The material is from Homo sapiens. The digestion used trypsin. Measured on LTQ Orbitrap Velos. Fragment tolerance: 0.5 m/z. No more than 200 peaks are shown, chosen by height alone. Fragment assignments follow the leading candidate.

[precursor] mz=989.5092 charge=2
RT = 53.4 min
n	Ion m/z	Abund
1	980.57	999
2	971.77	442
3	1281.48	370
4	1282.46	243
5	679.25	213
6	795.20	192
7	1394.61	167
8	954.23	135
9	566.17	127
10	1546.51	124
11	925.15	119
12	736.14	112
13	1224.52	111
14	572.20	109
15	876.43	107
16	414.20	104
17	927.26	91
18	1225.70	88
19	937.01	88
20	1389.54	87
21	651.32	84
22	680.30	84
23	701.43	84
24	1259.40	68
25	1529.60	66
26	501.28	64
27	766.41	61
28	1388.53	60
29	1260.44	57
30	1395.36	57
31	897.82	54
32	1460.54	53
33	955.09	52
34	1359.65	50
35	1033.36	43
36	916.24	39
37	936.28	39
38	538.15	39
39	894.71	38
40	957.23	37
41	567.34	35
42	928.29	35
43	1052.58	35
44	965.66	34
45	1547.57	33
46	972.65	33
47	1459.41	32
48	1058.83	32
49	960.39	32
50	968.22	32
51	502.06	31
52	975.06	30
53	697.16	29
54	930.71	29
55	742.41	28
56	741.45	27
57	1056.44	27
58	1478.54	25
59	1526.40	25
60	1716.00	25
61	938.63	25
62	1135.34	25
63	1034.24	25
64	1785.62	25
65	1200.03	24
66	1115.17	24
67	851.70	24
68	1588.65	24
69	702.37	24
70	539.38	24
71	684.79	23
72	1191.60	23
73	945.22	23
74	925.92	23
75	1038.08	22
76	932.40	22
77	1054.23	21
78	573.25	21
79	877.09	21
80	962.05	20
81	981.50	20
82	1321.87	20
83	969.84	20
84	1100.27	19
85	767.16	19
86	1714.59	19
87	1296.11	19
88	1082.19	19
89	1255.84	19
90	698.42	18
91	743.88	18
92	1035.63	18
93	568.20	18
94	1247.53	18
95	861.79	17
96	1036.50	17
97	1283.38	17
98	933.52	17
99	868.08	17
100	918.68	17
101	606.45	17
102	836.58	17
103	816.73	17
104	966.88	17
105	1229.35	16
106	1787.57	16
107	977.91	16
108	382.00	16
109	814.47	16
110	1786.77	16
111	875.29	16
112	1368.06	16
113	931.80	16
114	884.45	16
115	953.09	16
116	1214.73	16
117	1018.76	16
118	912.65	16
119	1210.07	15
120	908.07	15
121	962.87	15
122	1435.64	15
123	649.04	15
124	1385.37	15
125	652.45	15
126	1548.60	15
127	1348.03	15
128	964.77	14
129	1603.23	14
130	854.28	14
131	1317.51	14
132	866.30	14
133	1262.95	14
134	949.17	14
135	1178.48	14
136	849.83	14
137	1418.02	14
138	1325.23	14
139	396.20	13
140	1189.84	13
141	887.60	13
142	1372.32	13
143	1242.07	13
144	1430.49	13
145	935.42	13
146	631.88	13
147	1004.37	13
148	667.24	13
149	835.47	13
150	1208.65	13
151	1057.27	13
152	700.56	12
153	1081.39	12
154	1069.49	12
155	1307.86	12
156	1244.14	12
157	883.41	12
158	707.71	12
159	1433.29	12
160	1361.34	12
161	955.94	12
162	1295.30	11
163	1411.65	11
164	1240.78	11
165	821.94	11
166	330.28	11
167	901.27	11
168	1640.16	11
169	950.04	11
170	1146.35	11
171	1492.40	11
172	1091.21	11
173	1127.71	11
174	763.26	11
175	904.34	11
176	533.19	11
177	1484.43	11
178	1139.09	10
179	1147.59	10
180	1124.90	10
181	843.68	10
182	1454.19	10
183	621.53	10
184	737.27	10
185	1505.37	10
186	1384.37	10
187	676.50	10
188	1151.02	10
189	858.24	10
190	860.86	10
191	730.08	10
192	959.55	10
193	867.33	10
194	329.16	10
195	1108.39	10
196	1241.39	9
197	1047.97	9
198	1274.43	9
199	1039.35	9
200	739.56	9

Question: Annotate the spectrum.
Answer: 414.20 (y4), 501.28 (y5), 566.17 (b5-18), 567.34 (b5-18 M+1), 572.20 (y6), 573.25 (y6 M+1), 679.25 (b6-18), 680.30 (b6-18 M+1), 697.16 (b6), 701.43 (y7), 702.37 (y7 M+1), 736.14 (b7-18), 737.27 (b7-18 M+1), 766.41 (y15^2+), 795.20 (y16^2+), 876.43 (y17^2+), 925.15 (y18^2+), 927.26 (y9), 928.29 (y9 M+1), 980.57 (p-18^2+), 1033.36 (b10-18), 1034.24 (b10-18 M+1), 1056.44 (y10), 1057.27 (y10 M+1), 1224.52 (y12), 1225.70 (y12 M+1), 1259.40 (b12-18), 1260.44 (b12-18 M+1), 1281.48 (y13), 1282.46 (y13 M+1), 1388.53 (b13-18), 1394.61 (y14), 1546.51 (b15-18), 1547.57 (b15-18 M+1), 1588.65 (y16), 1785.62 (b18-18), 1786.77 (b18-18 M+1)

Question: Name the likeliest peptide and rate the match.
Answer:
* EPYGHLGPAELLEASPAAR (prob. 99%)

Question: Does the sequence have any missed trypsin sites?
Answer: No site was missed.

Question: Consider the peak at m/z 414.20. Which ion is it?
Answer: You are looking at y4 at m/z 414.20, which corresponds to the last 4 residues (PAAR), charge 1+.